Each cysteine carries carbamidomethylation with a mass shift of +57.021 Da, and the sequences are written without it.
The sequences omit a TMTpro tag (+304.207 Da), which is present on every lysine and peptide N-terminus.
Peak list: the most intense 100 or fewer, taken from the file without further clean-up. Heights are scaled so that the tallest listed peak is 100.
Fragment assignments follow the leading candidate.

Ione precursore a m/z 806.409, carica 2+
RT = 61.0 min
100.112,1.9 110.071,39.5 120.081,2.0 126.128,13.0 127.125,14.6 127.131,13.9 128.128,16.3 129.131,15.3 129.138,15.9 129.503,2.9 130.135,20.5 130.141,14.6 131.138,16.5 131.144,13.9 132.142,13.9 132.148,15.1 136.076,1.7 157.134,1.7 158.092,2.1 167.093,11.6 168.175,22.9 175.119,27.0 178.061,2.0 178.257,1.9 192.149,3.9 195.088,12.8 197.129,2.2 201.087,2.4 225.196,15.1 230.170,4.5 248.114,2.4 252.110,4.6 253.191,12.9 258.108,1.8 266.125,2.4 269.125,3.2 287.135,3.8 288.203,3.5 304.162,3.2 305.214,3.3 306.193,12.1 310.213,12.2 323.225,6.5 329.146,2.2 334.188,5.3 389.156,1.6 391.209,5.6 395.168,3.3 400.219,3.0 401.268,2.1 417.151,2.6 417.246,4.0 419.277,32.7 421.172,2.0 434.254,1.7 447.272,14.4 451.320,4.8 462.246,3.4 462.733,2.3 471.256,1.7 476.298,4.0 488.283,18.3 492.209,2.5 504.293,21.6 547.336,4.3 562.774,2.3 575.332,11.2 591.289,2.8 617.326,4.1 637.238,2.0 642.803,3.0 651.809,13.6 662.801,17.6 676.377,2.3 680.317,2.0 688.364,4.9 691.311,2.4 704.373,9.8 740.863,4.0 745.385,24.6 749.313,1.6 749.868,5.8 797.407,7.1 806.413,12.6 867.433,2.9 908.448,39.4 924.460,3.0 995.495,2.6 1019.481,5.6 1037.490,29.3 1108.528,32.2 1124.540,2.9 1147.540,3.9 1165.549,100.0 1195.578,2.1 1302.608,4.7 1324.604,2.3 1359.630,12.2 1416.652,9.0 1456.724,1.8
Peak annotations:
175.119,y1
288.203,y2
417.246,y3
434.254,b1
1037.490,b7
1108.528,b8
1195.578,b9
1324.604,b10
158.092,y1-NH3
400.219,y3-NH3
1019.481,b7-H2O
797.407,precursor-H2O++
806.413,precursor++
305.214,intact tag
126.128,reporter ion
127.125,reporter ion
127.131,reporter ion
128.128,reporter ion
129.131,reporter ion
129.138,reporter ion
130.135,reporter ion
130.141,reporter ion
131.138,reporter ion
131.144,reporter ion
132.142,reporter ion
132.148,reporter ion
Suggested sequence: ETTAQSDASEIR - about even, 55%
Measured neutral mass: 1610.803 Da

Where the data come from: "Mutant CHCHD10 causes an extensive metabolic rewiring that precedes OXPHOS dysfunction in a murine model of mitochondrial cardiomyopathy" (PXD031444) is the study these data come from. This one is from Mus musculus. The sample: material: heart. The proteins were cleaved with trypsin. Measured on Orbitrap Fusion Lumos (HCD).